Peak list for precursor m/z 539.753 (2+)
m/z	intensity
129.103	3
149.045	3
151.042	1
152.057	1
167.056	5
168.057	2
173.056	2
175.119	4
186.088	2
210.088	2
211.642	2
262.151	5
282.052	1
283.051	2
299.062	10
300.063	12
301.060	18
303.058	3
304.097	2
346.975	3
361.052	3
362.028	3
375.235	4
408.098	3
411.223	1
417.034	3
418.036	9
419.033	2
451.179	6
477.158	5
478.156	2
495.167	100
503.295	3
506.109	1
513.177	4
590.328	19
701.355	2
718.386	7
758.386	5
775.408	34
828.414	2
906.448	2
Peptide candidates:
- DGMGQSQLSR - very strong, 99%
Modified residues: none; Formula: C41H71N15O17S; Monoisotopic mass: 1077.4873 Da; Intensity explained: 30%; Bonds covered: 8 of 9; Protein: Urease subunit alpha 1 (ureC1, Q93T81); Residues: 54-63; Protein's organism: Brucella abortus; Observed mass: 1077.491 Da
Peak identities: 775.408 = y7 | 590.328 = y5 | 718.386 = y6 | 758.386 = y7-NH3 | 262.151 = y2 | 375.235 = y3 | 175.119 = y1 | 503.295 = y4 | 701.355 = y6-NH3 | 304.097 = b3 | 173.056 = b2 | 906.448 = y8

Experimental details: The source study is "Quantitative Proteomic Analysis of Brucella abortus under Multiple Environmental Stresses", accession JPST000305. Organism of origin: Brucella abortus. Recorded for this sample: strain: 104-M; material: cells. Digestion enzyme: trypsin. MS/MS acquired on Q Exactive.